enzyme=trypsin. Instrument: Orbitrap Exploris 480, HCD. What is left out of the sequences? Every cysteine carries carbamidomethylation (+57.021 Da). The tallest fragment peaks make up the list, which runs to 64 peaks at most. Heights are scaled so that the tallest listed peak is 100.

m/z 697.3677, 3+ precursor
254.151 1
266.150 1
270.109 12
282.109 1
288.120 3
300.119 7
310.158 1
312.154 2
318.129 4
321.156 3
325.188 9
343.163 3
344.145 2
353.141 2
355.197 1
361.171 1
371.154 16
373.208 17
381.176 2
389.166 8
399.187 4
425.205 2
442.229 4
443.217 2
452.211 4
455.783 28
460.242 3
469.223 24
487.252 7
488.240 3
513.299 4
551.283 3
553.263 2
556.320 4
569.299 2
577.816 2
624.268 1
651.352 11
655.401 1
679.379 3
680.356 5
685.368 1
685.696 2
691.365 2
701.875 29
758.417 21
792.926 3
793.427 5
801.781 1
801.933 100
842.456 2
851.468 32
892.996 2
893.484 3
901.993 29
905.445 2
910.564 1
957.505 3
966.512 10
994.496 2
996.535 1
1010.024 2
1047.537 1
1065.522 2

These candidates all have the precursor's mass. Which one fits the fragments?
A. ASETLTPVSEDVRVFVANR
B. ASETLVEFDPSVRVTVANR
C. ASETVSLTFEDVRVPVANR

Selected: C, ASETVSLTFEDVRVPVANR.

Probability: 99%
Ions assigned:
556.320: y5
910.564: y8 +VRV
455.783: y8 2+
513.299: y9 2+ +D
577.816: y10 2+ +E
651.352: y11 2+ +F
701.875: y12 2+ +T
758.417: y13 2+ +L
801.933: y14 2+ +S
851.468: y15 2+ +V
901.993: y16 2+ +T
966.512: y17 2+ +E
1010.024: y18 2+ +S
288.120: b3 +ASE
389.166: b4 +T
488.240: b5 +V
569.299: y10-NH3 2+
792.926: y14-H2O 2+
793.427: y14-NH3 2+
842.456: y15-H2O 2+
892.996: y16-H2O 2+
893.484: y16-NH3 2+
957.505: y17-H2O 2+
270.109: b3-H2O
371.154: b4-H2O
361.171: a4
460.242: a5
691.365: precursor-H2O 3+
300.119: int(SET-H2O)
318.129: int(SET)
344.145: int(EDV)